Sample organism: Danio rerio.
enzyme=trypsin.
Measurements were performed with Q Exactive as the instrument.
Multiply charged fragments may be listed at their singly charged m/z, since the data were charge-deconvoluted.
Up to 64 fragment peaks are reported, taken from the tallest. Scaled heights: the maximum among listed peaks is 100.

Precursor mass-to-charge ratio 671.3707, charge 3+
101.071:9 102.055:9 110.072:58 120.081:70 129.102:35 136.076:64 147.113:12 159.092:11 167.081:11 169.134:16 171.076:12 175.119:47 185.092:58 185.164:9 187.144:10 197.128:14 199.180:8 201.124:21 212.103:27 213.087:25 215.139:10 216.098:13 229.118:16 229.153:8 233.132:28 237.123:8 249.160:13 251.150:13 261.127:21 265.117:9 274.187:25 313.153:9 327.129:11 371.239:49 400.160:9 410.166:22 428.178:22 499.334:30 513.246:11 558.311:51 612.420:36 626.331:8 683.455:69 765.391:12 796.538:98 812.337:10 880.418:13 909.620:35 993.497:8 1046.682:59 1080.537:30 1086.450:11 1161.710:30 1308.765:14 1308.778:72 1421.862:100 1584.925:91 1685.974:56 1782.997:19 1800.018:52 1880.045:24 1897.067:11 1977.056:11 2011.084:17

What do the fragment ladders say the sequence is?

The precursor m/z of 671.3707 at charge 3+ translates to a neutral mass of 2011.090 Da.

y ladder, starting at 19.018 for water plus a proton, read from the C-terminus:
y1 175.119: +156.101 = R
y2 274.187: +99.068 = V
y3 371.239: +97.052 = P
y4 499.334: +128.095 = K
y5 612.420: +113.086 = L/I
y6 683.455: +71.035 = A
y7 796.538: +113.083 = L/I
y8 909.620: +113.082 = L/I
y9 1046.682: +137.062 = H
y10 1161.710: +115.028 = D
y11 1308.778: +147.068 = F
y12 1421.862: +113.084 = L/I
y13 1584.925: +163.063 = Y
y14 1685.974: +101.049 = T
y15 1800.018: +114.044 = N
y16 1897.067: +97.049 = P
Remainder from the last y ion to MH+: 115.03 = D

The b ions, taken from the N-terminus, build up from a proton (1.007):
b2 213.087: +212.080 = maybe D + P; order not shown
b3 327.129: +114.042 = N
b4 428.178: +101.049 = T

Assigned peptide DPNTYLFDHLLALKPVR, theoretical mass 2011.089 Da. The steps do not tell L from I, so the letters chosen there are not shown by the ladders.

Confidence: almost certain, 99%
Peak annotations: 110.072 -> immonium H | 120.081 -> immonium F | 136.076 -> immonium Y | 169.134 -> internal PV-CO | 175.119 -> y1 | 185.092 -> a2 | 197.128 -> internal PV | 212.103 -> internal PN | 213.087 -> b2 | 216.098 -> internal NT | 237.123 -> internal TY-CO | 251.150 -> internal HL | 265.117 -> internal TY | 274.187 -> y2 | 313.153 -> internal PNT | 327.129 -> b3 | 371.239 -> y3 | 400.160 -> internal FDH | 410.166 -> b4-H2O | 428.178 -> b4 | 499.334 -> y4 | 513.246 -> internal LFDH | 612.420 -> y5 | 683.455 -> y6 | 796.538 -> y7 | 909.620 -> y8 | 1046.682 -> y9 | 1086.450 -> b9-NH3 | 1161.710 -> y10 | 1308.778 -> y11 | 1421.862 -> y12 | 1584.925 -> y13 | 1685.974 -> y14 | 1782.997 -> y15-NH3 | 1800.018 -> y15 | 1880.045 -> y16-NH3 | 1897.067 -> y16